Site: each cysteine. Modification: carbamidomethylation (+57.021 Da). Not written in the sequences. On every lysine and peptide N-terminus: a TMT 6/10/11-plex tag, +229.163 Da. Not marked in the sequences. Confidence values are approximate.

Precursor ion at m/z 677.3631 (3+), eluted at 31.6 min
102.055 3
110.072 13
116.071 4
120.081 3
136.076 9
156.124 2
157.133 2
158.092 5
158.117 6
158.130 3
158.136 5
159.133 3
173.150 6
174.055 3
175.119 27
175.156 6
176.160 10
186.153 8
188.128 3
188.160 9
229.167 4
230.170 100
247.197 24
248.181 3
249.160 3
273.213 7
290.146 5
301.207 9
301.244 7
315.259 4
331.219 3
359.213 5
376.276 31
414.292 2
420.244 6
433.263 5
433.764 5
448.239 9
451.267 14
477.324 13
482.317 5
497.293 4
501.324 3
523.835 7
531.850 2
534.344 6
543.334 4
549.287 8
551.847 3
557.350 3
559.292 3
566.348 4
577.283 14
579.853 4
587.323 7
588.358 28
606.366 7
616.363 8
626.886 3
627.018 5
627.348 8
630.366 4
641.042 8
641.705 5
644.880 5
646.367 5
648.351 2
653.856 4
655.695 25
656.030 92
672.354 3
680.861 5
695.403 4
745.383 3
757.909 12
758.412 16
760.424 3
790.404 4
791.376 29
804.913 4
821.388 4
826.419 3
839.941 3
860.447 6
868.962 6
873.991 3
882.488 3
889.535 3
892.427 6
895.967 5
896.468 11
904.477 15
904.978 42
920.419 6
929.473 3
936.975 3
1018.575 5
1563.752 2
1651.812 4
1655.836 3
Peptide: W[Dioxidation]EVDEM[Oxidation]KETK
Est. probability: 90%
Next best: n/a
Molecular formula: C80[13C]12H147N16[15N]3O29S
Cleavages seen: 8 of 9
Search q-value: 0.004
Taxon: Mus musculus
What each peak is:
- y1, 376.276
- y2, 477.324
- y3, 606.366
- y4²⁺, 482.317
- b1, 448.239
- b2, 577.283
- b4, 791.376
- b5, 920.419
- y3-H2O, 588.358
- a1, 420.244
- a2, 549.287
- a3, 648.351
- a5, 892.427
- precursor-CH4SO³⁺, 656.030
- E immonium, 102.055
- whole tag, 230.170

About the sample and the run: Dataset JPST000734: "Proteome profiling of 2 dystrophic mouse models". The sample was obtained from Mus musculus. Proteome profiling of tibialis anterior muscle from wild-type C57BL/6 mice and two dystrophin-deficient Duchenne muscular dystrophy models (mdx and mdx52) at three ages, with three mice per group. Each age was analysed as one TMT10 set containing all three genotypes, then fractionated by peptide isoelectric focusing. Proteolysis was carried out with trypsin. Fragmentation was carried out by HCD, with Q Exactive as the instrument.